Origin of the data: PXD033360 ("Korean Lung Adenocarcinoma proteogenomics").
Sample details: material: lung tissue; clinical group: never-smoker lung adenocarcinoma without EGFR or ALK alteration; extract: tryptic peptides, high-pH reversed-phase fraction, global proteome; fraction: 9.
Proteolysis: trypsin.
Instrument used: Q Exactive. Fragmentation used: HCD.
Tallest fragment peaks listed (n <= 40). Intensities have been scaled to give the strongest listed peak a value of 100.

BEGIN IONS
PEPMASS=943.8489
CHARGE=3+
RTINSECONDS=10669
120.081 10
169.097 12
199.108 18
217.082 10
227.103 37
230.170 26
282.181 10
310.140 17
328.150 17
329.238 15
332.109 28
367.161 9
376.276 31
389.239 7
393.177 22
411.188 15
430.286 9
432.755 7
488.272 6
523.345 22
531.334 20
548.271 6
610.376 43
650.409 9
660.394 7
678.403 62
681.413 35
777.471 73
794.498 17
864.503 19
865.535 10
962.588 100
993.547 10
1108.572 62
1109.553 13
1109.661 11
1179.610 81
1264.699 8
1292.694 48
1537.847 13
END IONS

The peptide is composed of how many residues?
Residue count: 22.

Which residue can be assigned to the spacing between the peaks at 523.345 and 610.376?
The residue mass of serine (S) is 87.032, which matches the gap of 87.031.

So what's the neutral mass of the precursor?
It is 2828.525 Da, since (m/z − 1.00728) × 3 gives that value.

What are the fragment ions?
{"y7": 962.588, "b9": 1179.610, "b5": 777.471, "b4": 678.403, "b8": 1108.572, "b10": 1292.694, "y3": 610.376, "PE internal": 227.103, "y4": 681.413, "y1": 376.276, "SED internal": 332.109, "tag ion": 230.170, "y2": 523.345, "b3": 531.334, "b6": 864.503, "PE-CO internal": 199.108, "PET internal": 328.150, "PET-H2O internal": 310.140, "y5": 794.498, "b1": 329.238, "y12": 1537.847, "PA internal": 169.097, "y8": 1109.661, "y6": 865.535, "SE internal": 217.082, "b7": 993.547, "imm(F)": 120.081, "ALP internal": 282.181, "a4": 650.409, "b2": 430.286, "a10": 1264.699, "b4-H2O": 660.394, "y5-NH3++": 389.239}

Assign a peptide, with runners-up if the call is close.
(+229.16)-VTTFVSEDALPETTFPALASFK(+229.16)
Probability: 0.99
Not ruled out: none